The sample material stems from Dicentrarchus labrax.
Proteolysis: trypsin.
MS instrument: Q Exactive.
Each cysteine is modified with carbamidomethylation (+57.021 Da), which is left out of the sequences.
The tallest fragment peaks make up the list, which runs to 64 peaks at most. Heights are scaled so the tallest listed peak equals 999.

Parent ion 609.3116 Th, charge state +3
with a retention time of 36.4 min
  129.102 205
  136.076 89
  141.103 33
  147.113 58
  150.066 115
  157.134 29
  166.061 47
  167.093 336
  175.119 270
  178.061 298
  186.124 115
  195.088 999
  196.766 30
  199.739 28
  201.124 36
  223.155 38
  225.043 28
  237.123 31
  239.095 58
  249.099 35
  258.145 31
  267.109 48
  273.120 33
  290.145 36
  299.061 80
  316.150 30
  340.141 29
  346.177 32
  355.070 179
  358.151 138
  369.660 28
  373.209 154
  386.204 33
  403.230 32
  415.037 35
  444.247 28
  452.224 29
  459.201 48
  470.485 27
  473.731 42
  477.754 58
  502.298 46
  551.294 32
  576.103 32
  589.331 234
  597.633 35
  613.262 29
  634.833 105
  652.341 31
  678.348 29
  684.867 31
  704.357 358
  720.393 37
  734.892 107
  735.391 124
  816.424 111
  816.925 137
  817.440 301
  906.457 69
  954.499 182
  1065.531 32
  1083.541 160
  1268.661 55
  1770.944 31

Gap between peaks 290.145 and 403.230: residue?
It works out to 113.085, which fits leucine or isoleucine (L/I) (residue mass 113.084).

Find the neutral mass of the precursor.
1824.913 Da [(m/z − 1.00728) × 3].

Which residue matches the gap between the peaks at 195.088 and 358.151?
The spacing comes out at 163.063. That corresponds to tyrosine (Y), residue mass 163.063.

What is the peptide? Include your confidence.
GHYTVGKEHIDSVLDR - 99%

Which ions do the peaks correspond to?
imm. Y 136.076, a2 167.093, y1 175.119, internal GK 186.124, b2 195.088, internal TV 201.124, internal EH-H2O 249.099, internal KE 258.145, internal EH 267.109, y2-NH3 273.120, y2 290.145, internal IDS 316.150, b3-H2O 340.141, b3 358.151, y3-NH3 386.204, y3 403.230, internal GKEH 452.224, b4 459.201, y8 2+ 477.754, y4 502.298, y5 589.331, y11 2+ 634.833, y6 704.357, y13 2+ 734.892, y13 2+ isotope 735.391, y14 2+ 816.424, y14 2+ isotope 816.925, y7 817.440, y8 954.499, y9-H2O 1065.531, y9 1083.541, y11 1268.661